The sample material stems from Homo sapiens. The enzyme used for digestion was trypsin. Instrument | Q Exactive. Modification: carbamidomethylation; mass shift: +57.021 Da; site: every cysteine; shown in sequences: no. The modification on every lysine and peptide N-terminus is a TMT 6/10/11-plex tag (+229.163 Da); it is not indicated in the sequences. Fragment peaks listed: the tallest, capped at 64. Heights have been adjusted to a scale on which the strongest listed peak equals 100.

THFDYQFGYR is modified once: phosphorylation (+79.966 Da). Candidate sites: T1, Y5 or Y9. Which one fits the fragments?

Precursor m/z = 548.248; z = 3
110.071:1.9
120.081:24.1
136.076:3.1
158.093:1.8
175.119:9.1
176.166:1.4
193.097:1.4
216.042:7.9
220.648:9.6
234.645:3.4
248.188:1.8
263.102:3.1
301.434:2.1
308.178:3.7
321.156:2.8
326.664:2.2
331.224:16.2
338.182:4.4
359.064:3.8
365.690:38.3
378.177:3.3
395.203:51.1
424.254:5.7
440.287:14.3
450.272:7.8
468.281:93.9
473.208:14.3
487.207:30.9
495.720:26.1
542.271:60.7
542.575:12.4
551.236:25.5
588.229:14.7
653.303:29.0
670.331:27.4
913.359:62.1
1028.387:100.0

With the modification on Y5 there is a fit to b_2 at 468.281, y_6 at 913.359 and y_7 at 1028.387; with it on T1 there is not. Placement on Y5 fits y_3 at 395.203, b_5++ at 487.207 and y_4 at 542.271; placement on Y9 does not. Y5 carries the modification: THFDY(+79.97)QFGYR.

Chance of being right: 0.99
Interpreted peaks: imm(H) 110.071, imm(F) 120.081, imm(Y) 136.076, y_1-NH3 158.093, y_1 175.119, imm(Y(ph)) 216.042, b_2++ 234.645, FD internal 263.102, b_3++ 308.178, y_2-NH3 321.156, b_1 331.224, y_2 338.182, DY(+79.97) internal 359.064, b_4++ 365.690, y_3-NH3 378.177, y_3 395.203, a_2 440.287, b_2-H2O 450.272, b_2 468.281, b_5++ 487.207, y_4 542.271, p-NH3+++ 542.575, b_6++ 551.236, y_8++ 588.229, y_5-NH3 653.303, y_5 670.331, y_6 913.359, y_7 1028.387